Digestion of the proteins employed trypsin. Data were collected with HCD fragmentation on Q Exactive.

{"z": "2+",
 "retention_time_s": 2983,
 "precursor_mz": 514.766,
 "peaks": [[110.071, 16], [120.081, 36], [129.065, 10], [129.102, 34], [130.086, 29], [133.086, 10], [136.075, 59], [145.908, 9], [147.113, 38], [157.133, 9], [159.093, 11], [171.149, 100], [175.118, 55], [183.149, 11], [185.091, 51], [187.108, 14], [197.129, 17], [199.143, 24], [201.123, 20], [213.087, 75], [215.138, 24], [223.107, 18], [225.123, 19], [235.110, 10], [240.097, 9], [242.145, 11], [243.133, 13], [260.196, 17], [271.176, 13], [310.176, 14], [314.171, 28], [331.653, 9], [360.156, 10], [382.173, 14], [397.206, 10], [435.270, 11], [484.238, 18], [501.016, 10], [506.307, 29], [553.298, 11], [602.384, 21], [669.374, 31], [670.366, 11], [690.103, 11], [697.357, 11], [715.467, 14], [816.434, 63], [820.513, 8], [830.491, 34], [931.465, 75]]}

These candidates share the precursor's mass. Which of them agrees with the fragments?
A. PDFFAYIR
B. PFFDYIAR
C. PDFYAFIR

Best fit: C
The number of matched b and y ions is 6 for A, 2 for B and 8 for C.

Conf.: 99%
Annotation: {"imm. F": 120.081, "imm. Y": 136.075, "y1": 175.118, "a2": 185.091, "b2": 213.087, "y2-NH3": 271.176, "b3": 360.156, "internal-FYA": 382.173, "y3": 435.270, "y4": 506.307, "y5": 669.374, "y6": 816.434, "y7": 931.465}